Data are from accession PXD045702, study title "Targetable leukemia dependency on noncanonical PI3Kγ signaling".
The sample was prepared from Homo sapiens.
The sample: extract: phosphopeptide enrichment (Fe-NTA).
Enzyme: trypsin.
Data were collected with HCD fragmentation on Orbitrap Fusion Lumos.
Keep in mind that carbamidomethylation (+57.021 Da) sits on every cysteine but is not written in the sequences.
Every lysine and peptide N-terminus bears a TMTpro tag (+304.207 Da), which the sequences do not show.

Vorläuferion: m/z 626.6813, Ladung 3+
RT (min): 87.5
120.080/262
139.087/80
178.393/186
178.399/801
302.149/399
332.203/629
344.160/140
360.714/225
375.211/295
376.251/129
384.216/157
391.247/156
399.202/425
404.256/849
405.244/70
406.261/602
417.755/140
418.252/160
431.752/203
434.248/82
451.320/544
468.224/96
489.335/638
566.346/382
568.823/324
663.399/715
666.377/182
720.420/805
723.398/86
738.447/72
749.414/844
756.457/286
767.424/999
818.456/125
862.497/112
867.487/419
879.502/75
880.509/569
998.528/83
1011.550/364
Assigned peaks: 451.320 -> y(1) +K, 566.346 -> y(2) +D, 663.399 -> y(3) +P, 332.203 -> y(3) 2+, 720.420 -> y(4) +G, 360.714 -> y(4) 2+, 867.487 -> y(5) +F, 434.248 -> y(5) 2+, 998.528 -> y(6) +M, 406.261 -> b(1) +T, 666.377 -> b(3) +PY, 767.424 -> b(4) +T, 880.509 -> b(5) +I, 1011.550 -> b(6) +M, 749.414 -> b(4)-H2O, 862.497 -> b(5)-H2O, 302.149 -> int FGP, 120.080 -> immonium F
Call: TPYTIMFGPDK
ID confidence: confident
Close rivals: none close
Modified residues: only the fixed ones
Molecular formula: C75[13C]14H138N14[15N]4O23S
Calculated monoisotopic mass: 1877.0254 Da
Share of listed intensity explained: 60%
Cleavages seen: 9 of 10
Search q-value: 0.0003
Source protein: Calnexin (CANX, P27824)
Position in protein: 183-193
Species: Homo sapiens
Precursor neutral mass: 1877.022 Da
Stretches of unproven order: P2-Y3